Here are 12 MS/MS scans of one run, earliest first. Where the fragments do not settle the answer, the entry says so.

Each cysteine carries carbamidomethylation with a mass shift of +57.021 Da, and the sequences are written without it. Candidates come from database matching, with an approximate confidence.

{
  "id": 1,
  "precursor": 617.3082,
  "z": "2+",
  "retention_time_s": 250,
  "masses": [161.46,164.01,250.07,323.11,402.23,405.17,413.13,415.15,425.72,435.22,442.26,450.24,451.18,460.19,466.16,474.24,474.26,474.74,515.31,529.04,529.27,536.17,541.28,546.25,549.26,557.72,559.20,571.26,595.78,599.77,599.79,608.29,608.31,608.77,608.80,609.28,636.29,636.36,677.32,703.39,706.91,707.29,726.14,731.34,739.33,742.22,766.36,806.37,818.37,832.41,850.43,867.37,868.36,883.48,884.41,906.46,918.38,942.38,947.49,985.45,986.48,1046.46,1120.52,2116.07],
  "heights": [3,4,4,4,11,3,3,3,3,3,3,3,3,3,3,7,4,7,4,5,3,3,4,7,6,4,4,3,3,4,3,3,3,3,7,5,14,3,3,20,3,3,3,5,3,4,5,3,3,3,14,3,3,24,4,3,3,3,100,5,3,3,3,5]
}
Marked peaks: y4 (402.23), y5 (515.31), y7 (703.39), y8 (850.43), y8^2 (425.72), y9 (947.49), y9^2 (474.24), y8-18 (832.41), y9-64 (883.48), y10-18^2 (529.27), precursor-18^2 (608.31), precursor-17^2 (608.80), internal PM[+15.9949]STL (546.25), y9^2 iso1 (474.74)
Candidate: ASQPM[+15.9949]STLPSAK
Confidence: 90%
Mods: oxidation on M5
Error: -4.2 ppm

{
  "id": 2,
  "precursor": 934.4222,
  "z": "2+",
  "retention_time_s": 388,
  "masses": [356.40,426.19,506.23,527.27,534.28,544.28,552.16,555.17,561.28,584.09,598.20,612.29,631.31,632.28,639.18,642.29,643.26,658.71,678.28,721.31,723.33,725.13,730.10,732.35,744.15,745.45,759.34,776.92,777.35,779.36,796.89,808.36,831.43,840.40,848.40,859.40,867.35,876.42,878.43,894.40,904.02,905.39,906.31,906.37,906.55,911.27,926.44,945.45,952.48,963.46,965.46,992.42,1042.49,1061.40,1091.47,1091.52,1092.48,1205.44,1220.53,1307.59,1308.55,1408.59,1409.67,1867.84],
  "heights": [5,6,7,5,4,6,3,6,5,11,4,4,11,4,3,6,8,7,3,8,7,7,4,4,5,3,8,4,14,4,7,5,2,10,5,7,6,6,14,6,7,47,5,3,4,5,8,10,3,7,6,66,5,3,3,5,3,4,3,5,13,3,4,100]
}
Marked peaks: y6 (721.31), y8 (905.39), y9 (992.42), y11 (1220.53), y12 (1307.59), y15^2 (796.89), b6 (561.28), b8 (777.35), b9 (876.42), b10 (963.46), b8-18 (759.34), b10-18 (945.45), b11-18 (1042.49), precursor (1867.84)
Candidate: SSTSVVSEVSPSSETDNR
Confidence: 90%
Mods: none
Error: -7.7 ppm

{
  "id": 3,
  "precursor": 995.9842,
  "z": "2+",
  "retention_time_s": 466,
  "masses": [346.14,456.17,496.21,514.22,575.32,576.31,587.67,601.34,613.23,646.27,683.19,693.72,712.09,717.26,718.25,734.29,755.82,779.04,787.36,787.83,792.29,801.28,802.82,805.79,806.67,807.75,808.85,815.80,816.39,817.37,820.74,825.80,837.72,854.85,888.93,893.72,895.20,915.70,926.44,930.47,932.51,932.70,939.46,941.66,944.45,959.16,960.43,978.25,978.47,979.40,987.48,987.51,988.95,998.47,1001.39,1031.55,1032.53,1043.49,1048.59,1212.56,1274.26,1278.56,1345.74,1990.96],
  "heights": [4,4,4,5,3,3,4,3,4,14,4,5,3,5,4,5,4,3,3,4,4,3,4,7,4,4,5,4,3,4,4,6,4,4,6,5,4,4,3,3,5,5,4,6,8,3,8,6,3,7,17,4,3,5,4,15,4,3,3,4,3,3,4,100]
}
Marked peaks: y5 (575.32), y9 (1031.55), b6 (646.27), b9 (960.43), y17-17^2 (930.47), b5-18 (514.22), b10-18 (1043.49), precursor-17^2 (987.48)
Candidate: NTSTQNSNITNQISNINK
Confidence: 60%
Close rivals: something unlisted - 40%

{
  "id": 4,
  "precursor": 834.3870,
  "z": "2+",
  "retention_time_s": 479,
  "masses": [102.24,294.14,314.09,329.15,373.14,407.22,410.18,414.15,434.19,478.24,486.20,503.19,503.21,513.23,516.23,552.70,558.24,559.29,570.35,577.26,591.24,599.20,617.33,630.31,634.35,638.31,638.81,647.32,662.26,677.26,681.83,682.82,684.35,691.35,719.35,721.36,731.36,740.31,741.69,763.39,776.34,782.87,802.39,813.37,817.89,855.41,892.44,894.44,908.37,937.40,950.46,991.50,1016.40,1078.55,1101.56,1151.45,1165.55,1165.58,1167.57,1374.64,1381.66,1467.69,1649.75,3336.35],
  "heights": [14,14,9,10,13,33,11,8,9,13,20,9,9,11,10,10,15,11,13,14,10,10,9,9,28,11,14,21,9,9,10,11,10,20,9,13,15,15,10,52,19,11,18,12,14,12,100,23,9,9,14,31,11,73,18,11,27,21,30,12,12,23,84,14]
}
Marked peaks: y5 (634.35), y6 (763.39), y7 (892.44), y8 (991.50), y9 (1078.55), y10 (1165.58), y11^2 (647.32), y13 (1467.69), b5 (503.21), b8 (776.34), b13 (1374.64), y5-17 (617.33), y11-18^2 (638.31), y11-17^2 (638.81), y12-18^2 (681.83), b10-18 (1016.40), precursor-64^2 (802.39), internal EEN (373.14)
Candidate: AESSQSSVEENLLM[+15.9949]K
Confidence: 99%
Mods: oxidation on M14
Error: -7.5 ppm

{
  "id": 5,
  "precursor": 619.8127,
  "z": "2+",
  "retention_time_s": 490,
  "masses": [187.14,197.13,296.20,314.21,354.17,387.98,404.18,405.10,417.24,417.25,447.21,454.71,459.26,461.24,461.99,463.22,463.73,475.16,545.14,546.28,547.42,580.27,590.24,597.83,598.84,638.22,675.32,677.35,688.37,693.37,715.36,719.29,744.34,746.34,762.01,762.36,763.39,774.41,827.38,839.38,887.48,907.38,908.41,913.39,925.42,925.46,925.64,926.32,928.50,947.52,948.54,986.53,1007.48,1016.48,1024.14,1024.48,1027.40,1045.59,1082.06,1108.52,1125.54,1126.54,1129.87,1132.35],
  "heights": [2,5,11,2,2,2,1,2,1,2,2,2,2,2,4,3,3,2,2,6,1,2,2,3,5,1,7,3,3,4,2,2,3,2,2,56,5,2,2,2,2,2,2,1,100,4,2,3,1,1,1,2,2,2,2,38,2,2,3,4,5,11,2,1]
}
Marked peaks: y3 (417.24), y4 (546.28), y5 (675.32), y6 (762.36), y7 (925.42), y7^2 (463.22), y8 (1024.48), y9 (1125.54), b3 (314.21), y6-18 (744.34), y9-17 (1108.52), b2-18 (197.13), b3-18 (296.20), a2 (187.14), internal SEEE (475.16)
Candidate: LTVYSEEELR
Confidence: 99%
Mods: none
Error: -6.6 ppm

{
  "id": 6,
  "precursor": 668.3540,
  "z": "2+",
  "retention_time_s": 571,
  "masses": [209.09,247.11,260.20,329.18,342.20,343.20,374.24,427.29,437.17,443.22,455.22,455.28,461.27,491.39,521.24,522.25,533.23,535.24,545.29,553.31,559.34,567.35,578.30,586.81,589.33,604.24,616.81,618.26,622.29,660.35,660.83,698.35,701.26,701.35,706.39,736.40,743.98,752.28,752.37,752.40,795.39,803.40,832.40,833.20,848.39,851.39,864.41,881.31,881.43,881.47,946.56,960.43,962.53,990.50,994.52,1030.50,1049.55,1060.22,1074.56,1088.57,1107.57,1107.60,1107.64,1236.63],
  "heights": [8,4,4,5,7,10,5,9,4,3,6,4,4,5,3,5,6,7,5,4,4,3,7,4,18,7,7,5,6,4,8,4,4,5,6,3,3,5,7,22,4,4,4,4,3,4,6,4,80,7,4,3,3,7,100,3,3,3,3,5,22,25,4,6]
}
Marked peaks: y2 (260.20), y3 (374.24), y4 (461.27), y5 (589.33), y6 (752.40), y7 (881.43), y8 (994.52), y9 (1107.60), y10 (1236.63), b3 (342.20), b4 (455.28), y7-17 (864.41), a4 (427.29)
Candidate: VELIEYQSNIK
Confidence: 99%
Mods: none
Error: -11.0 ppm

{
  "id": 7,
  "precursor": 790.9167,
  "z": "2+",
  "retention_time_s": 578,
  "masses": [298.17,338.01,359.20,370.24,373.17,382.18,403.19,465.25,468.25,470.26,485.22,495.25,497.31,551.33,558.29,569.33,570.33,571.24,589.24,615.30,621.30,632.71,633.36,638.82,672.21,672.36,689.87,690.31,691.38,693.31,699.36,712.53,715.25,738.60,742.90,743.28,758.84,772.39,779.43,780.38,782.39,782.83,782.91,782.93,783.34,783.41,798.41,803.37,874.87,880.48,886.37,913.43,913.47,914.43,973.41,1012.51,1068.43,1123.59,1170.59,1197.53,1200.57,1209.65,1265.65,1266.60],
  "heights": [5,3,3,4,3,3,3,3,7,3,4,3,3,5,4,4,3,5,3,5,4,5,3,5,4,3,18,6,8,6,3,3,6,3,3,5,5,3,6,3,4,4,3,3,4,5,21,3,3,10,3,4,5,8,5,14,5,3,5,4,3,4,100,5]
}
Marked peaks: y8 (798.41), y9 (913.43), y10 (1012.51), y13 (1265.65), y14^2 (689.87), b5 (470.26), b6 (569.33), b8 (783.41), b3-18 (298.17), b6-18 (551.33), precursor-17^2 (782.39)
Candidate: TTLPGVVDGANNPGIR
Confidence: 90%
Mods: none
Error: -8.2 ppm

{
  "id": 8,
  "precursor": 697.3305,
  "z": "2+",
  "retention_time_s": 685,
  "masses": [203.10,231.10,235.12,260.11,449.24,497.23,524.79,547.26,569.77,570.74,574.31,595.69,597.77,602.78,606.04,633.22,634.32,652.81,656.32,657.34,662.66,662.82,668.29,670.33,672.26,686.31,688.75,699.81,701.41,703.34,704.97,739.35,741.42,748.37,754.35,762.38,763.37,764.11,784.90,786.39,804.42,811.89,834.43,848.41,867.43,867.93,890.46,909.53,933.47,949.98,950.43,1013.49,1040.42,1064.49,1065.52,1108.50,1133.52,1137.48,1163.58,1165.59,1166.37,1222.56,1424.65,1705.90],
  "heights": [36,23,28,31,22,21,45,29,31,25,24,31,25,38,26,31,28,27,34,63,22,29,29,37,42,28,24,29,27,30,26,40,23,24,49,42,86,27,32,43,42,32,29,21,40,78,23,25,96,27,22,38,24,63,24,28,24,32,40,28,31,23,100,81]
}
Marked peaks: y6 (804.42), y7 (933.47), y8 (1064.49), y9 (1163.58), b2 (231.10), b6 (703.34), a2 (203.10)
Candidate: TEVMELTQEWK
Confidence: 90%
Mods: none
Error: -9.4 ppm

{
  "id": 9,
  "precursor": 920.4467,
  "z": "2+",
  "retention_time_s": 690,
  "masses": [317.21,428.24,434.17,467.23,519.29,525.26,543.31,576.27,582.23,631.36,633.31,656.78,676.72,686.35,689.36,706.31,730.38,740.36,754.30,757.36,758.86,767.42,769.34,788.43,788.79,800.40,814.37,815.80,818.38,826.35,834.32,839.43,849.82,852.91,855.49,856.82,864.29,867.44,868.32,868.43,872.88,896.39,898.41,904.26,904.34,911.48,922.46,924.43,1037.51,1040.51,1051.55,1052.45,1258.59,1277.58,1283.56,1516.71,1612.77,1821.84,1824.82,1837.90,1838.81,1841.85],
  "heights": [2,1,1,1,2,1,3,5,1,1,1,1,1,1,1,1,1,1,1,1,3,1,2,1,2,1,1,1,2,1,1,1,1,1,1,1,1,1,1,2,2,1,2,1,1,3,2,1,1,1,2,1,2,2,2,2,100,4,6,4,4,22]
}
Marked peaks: y4 (576.27), y5 (689.36), y6 (788.43), y14 (1612.77), b9 (924.43), y10-18 (1258.59)
Candidate: VQPPAADMNQVIWDQK
Confidence: 90%
Mods: none
Error: -10.7 ppm

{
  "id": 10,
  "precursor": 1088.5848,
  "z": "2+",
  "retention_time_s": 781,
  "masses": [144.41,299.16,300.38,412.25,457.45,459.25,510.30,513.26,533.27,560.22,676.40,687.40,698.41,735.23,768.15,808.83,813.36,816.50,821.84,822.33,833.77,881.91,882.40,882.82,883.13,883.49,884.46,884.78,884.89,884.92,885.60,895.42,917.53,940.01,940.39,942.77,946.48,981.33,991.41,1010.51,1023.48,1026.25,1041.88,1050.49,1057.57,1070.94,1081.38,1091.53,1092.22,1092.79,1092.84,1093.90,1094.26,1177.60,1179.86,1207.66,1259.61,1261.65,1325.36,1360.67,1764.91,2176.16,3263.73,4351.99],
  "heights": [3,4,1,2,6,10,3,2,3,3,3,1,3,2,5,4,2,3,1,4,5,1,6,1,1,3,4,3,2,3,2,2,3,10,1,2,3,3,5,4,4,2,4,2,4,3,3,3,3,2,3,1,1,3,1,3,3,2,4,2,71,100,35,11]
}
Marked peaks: y11 (1259.61), y12 (1360.67), y16 (1764.91), b8 (816.50), b9 (917.53), y8-18 (884.46), precursor (2176.16)
Candidate: LNALPPPLTPYPSENIPSQK
Confidence: 60%
Close rivals: something unlisted - 40%

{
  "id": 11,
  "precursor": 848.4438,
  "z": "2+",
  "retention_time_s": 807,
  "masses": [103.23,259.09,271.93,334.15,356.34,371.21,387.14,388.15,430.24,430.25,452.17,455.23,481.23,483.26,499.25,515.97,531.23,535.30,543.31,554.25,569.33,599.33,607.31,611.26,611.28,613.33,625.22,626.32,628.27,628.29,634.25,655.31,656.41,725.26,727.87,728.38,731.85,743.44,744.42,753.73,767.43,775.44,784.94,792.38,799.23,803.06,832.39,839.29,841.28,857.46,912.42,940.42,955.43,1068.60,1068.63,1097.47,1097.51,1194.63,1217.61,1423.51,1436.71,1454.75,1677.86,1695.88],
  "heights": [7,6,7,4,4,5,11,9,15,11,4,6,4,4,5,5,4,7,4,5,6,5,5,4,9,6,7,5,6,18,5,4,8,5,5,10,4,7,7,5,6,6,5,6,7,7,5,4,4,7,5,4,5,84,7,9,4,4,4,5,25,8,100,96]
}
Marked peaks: y4 (430.24), y6 (656.41), y7 (743.44), y10 (1068.60), y11^2 (599.33), y13 (1454.75), y13^2 (727.87), b4 (499.25), b5 (628.29), b4-18 (481.23), precursor (1695.88)
Candidate: QIQEEPLDSLLSPAR
Confidence: 90%
Mods: none
Error: -6.4 ppm

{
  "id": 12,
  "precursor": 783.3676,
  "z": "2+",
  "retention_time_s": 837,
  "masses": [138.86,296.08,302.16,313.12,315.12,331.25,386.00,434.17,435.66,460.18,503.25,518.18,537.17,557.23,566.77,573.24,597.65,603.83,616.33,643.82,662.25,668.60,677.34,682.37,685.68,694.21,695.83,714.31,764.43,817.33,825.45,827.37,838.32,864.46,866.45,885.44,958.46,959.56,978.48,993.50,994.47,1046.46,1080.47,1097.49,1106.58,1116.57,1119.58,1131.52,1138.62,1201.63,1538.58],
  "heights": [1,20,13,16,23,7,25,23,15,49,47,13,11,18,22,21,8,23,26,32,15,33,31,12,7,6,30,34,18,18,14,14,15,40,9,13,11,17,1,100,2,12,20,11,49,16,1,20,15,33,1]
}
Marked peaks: y5 (503.25), y6 (616.33), y8 (864.46), y9 (993.50), y10 (1106.58), b4 (460.18), b5 (573.24), b3-18 (313.12), b9-17 (1046.46)
Candidate: DQSELETFIGEAAR
Confidence: 90%
Mods: none
Error: -10.4 ppm

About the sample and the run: The analysed material came from Mus musculus. The study maps the interaction partners of the meiotic protein TESMIN in mouse testicular germ cells. Transgenic mice expressing TESMIN fused to BioID2 or TurboID, on Tesmin knockout or heterozygous backgrounds, were compared with wild type. Anti-FLAG immunoprecipitation and streptavidin pull-down of biotinylated proteins were followed by mass spectrometry; biotin was supplied in culture medium or by injection. The protease here was trypsin. Tandem mass spectra were obtained on timsTOF Pro.